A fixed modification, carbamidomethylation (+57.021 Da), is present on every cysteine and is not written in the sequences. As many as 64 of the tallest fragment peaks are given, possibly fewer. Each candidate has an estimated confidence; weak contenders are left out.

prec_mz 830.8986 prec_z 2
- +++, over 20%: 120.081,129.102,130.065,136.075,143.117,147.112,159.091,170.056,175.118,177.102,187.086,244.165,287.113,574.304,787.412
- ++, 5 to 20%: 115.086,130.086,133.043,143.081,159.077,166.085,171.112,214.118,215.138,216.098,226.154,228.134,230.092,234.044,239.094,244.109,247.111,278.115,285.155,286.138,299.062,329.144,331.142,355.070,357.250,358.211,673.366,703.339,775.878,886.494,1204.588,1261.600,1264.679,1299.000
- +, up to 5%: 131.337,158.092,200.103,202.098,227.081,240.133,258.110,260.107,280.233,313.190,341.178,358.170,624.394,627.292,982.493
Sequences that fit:
1) [Carbamyl]-WGLGGTCVNVGCIPK, near certain
Calculated mass: 1659.7861 Da; Precursor error: -2.1 ppm; Backbone bonds with an ion: 10 of 14; Order taken from the database: G5-V8, G11-C12
Identified fragments: 129.102 -> y1-H2O | 130.086 -> y1-NH3 | 133.043 -> imm. C(cam) | 147.112 -> y1 | 159.091 -> imm. W | 202.098 -> a1 | 216.098 -> GGT internal | 226.154 -> y2-H2O | 228.134 -> GLG internal | 230.092 -> b1 | 244.165 -> y2 | 285.155 -> GLGG internal | 287.113 -> b2 | 331.142 -> GCI internal | 357.250 -> y3 | 574.304 -> y5 | 673.366 -> y6 | 787.412 -> y7 | 1204.588 -> y11 | 1261.600 -> y12

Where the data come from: Organism(s): Homo sapiens. Conditions of this sample: material: lung tissue; clinical group: lung squamous cell carcinoma tumor; method: label-free LC-MS/MS, Q Exactive, basic reversed-phase fractionation; fraction: bRPLC fraction 06. The protein sample was treated with trypsin for digestion. The method of fragmentation was HCD.